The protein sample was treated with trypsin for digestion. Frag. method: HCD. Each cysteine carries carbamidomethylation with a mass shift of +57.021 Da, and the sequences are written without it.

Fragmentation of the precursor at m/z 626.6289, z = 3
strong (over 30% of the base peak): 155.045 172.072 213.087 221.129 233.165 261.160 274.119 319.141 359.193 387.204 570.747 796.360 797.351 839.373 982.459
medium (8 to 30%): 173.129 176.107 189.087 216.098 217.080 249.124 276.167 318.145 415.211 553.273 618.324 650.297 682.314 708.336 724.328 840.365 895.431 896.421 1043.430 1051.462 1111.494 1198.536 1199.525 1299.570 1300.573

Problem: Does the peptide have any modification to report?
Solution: None to report.

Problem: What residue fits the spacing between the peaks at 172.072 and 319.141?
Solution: Peak-to-peak difference 147.069; matches phenylalanine (F), residue mass 147.068.

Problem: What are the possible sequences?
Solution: GNFLFTSESVNEGHPDK
Confidence in the match: 0.99

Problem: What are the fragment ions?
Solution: 359.19 is y3, 553.27 is y5, 682.31 is y6, 796.36 is y7, 895.43 is y8, 982.46 is y9, 1111.49 is y10, 1198.54 is y11, 650.30 is y12^2+, 172.07 is b2, 319.14 is b3, 896.42 is b8, 155.05 is b2-NH3, 189.09 is internal-TS, 213.09 is internal-PD, 221.13 is internal-FT-CO, 233.17 is internal-FL-CO, 249.12 is internal-FT, 261.16 is internal-FL

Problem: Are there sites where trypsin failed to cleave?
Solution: No, none.

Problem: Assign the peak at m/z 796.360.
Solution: m/z 796.360 is due to y7, that is, the last 7 residues (NEGHPDK), charge 1+.

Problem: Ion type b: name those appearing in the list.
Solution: b2, b3 and b8.

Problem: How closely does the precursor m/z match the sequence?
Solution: Against the calculated m/z of 626.6270, the error is +3.0 ppm.